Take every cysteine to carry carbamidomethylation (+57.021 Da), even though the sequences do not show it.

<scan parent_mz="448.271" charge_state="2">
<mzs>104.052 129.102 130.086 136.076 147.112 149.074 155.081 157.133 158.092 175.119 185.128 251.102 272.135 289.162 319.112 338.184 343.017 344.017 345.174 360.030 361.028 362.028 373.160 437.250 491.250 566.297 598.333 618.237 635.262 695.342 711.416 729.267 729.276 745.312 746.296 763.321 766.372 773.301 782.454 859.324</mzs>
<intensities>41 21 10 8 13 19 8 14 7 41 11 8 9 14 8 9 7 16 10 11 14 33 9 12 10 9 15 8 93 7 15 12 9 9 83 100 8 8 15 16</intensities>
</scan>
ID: LALSQHVK [90%]
Formula: C40H70N12O11; Calculated monoisotopic mass: 894.5287 Da; Cleavages seen: 4 of 7; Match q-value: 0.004; From protein: E3 ubiquitin-protein ligase listerin (Ltn1, Q6A009); Position in protein: 775-782; Residues the ladder does not order: S4-V7
Peak labels:
147.112 y(1)
598.333 y(5)
711.416 y(6)
782.454 y(7)
185.128 b(2)
129.102 y(1)-H2O
130.086 y(1)-NH3
157.133 a(2)

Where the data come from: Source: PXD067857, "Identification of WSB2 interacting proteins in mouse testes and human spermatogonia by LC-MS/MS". The study covers Homo sapiens and Mus musculus. Sample details: material: testis lysate; treatment: control IgG pull-down. Cleavage enzyme: trypsin. The spectra were recorded on Orbitrap Fusion Lumos. Where isotope peaks gave a fragment's charge, it was converted to its singly charged m/z.